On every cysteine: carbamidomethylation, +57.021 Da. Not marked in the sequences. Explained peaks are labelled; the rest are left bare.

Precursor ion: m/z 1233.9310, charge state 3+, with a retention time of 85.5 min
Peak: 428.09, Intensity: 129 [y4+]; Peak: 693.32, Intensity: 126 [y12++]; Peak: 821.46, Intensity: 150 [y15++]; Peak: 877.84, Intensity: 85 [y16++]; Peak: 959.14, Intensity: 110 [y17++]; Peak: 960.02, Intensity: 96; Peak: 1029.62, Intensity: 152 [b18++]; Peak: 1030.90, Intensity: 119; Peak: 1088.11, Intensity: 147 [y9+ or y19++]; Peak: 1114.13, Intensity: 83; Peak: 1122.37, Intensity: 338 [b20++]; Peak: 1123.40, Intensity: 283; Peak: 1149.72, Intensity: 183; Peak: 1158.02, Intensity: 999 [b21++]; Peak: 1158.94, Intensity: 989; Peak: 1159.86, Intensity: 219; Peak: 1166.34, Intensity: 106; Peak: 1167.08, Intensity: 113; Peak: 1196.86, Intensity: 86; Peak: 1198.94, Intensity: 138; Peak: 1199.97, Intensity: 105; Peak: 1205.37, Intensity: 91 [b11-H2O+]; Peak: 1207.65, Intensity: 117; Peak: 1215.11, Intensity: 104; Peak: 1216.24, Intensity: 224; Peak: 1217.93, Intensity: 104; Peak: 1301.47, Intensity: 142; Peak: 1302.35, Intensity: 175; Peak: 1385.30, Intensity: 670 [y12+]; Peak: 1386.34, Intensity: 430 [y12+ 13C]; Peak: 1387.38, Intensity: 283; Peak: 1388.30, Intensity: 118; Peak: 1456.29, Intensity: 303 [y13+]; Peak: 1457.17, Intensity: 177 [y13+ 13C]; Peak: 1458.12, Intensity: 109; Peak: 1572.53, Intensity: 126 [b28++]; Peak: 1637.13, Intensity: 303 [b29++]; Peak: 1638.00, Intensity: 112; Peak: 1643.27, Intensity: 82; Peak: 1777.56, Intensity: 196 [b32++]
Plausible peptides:
  VMTILDVLSNHSVDEEYLGQAPEASWEEEPAIK - very likely, 90%
Elemental formula: C163H251N39O57S | Error: +1.3 ppm | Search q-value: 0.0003 | Measured neutral mass: 3698.771 Da | Order not shown by the fragments: V1-E16, G19-Q20, P22-E28, P30-I32

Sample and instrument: The proteins had been digested by trypsin. Fragmentation technique: CID. Fragment tolerance: 0.5 m/z.